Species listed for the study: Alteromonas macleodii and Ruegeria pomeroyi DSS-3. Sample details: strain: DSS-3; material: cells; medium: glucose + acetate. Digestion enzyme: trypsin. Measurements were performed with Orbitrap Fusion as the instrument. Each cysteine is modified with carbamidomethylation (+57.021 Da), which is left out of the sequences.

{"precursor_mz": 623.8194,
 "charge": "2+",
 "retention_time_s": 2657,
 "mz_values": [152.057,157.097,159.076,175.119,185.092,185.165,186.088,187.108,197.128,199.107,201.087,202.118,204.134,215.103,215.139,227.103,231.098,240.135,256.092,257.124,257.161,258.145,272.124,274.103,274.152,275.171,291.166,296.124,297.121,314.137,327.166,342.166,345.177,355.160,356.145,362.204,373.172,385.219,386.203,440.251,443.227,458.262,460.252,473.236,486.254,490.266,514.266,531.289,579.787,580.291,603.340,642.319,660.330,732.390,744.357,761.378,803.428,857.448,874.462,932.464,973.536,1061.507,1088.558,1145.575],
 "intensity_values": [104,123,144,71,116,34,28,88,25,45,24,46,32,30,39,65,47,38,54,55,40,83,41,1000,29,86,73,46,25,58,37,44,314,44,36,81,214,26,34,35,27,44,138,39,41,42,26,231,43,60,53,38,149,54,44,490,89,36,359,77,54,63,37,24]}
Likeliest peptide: TGDVITEAGQQK
Estimated probability: 99%
Molecular formula: C51H87N15O21; Theoretical neutral mass: 1245.6201 Da; Explained intensity: 71%; Bonds covered: 9 of 11; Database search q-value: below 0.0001; Protein: Probable periplasmic serine endoprotease DegP-like (SPO1333, Q5LTS9); Location: 433-444; Observed mass: 1245.624 Da; Stretches of unproven order: G9-Q10, Q11-K12
What each peak is: 274.10 b(3), 761.38 y(7), 874.46 y(8), 345.18 a(4), 531.29 y(5), 373.17 b(4), 660.33 y(6), 159.08 b(2), 460.25 y(4), 187.11 DV-CO internal, 275.17 y(2), 258.15 y(2)-NH3, 257.12 QQ internal, 973.54 y(9), 256.09 b(3)-H2O, 231.10 TE internal, 744.36 y(7)-NH3, 458.26 a(5), 355.16 b(4)-H2O, 272.12 GDV internal, 486.25 b(5), 257.16 y(2)-H2O, 215.14 IT internal, 642.32 y(6)-H2O, 1088.56 y(10), 386.20 y(3)-NH3, 215.10 DV internal, 186.09 GQ internal, 443.23 y(4)-NH3, 385.22 y(3)-H2O, 514.27 y(5)-NH3, 197.13 IT-H2O internal, 201.09 EA internal, 1145.58 y(11)
Looks chimeric with: SPEEAELQASGK (2+, m/z 623.30): 185.09 b(2), 204.13 y(2), 291.17 y(3), 362.20 y(4), 490.27 y(5), 732.39 y(7), 803.43 y(8), 932.46 y(9), 1061.51 y(10)